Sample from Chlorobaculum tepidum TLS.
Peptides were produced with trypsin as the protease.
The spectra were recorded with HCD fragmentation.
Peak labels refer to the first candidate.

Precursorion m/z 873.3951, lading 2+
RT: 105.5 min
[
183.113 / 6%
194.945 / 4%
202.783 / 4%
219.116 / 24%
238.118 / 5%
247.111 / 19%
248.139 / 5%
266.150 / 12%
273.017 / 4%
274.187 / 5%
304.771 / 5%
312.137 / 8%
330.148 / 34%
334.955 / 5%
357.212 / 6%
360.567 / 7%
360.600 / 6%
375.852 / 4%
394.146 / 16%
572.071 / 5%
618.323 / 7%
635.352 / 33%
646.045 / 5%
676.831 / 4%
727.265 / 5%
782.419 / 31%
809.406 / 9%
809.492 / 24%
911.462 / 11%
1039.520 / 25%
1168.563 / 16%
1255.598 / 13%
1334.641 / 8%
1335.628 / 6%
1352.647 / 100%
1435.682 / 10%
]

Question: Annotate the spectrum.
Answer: 183.11 (b(2)-CH4SO), 219.12 (a(2)), 247.11 (b(2)), 274.19 (y(2)), 330.15 (b(3)-CH4SO), 394.15 (b(3)), 618.32 (y(5)-NH3), 635.35 (y(5)), 676.83 (y(11)++), 782.42 (y(6)), 911.46 (y(7)), 1039.52 (y(8)), 1168.56 (y(9)), 1255.60 (y(10)), 1334.64 (y(11)-H2O), 1335.63 (y(11)-NH3), 1352.65 (y(11)), 1435.68 (y(12)-CH4SO)

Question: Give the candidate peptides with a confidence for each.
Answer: {"M[+15.9949]VM[+15.9949]PSEQEFPYTVR": "confident"}

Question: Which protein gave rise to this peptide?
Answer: Polyribonucleotide nucleotidyltransferase (pnp, Q8KBY3), residues 430 to 443.